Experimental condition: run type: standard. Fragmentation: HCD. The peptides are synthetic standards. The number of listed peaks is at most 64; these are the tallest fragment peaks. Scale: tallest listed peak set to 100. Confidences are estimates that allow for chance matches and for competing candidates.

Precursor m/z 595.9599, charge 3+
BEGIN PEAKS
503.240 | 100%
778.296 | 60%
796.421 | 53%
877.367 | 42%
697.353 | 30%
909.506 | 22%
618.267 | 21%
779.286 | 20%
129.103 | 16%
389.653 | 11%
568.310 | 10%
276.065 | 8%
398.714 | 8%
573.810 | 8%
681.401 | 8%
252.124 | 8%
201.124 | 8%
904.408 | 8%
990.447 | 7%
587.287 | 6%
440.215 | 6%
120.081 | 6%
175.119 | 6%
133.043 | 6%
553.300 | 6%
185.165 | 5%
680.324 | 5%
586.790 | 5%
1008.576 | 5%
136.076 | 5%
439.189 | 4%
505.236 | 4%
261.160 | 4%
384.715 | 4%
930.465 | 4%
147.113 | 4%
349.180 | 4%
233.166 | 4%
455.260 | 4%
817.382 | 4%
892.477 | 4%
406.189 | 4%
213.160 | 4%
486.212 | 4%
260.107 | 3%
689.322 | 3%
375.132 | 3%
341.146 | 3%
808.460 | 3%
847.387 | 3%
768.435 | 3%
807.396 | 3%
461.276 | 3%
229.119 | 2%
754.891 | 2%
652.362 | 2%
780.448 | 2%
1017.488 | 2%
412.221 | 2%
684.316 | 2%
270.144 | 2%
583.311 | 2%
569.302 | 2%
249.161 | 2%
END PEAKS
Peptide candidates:
#1 DLKPENVLVC(cam)DPAC(cam)R, high
Modifications: carbamidomethylation on C10 and carbamidomethylation on C14
Elemental formula: C74H124N22O25S2
Matched intensity: 74%
Cleavages seen: 10 of 14
Observed mass: 1784.858 Da
Peak annotations:
133.043 → Imm-C(cam)
175.119 → y1
185.165 → internal-VL-CO
201.124 → a2
213.160 → internal-VL
229.119 → b2
252.124 → y4²⁺
260.107 → internal-VC(cam)
276.065 → internal-C(cam)D
341.146 → internal-PEN
349.180 → b6²⁺
375.132 → internal-VC(cam)D
389.653 → y6²⁺
398.714 → b7²⁺
406.189 → y3
439.189 → y7²⁺
440.215 → internal-PENV
455.260 → b8²⁺
486.212 → y4-NH3
503.240 → y4
553.300 → internal-PENVL
583.311 → b5
618.267 → y5
680.324 → b6-NH3
697.353 → b6
778.296 → y6
796.421 → b7
877.367 → y7
892.477 → b8-NH3
909.506 → b8
990.447 → y8
1008.576 → b9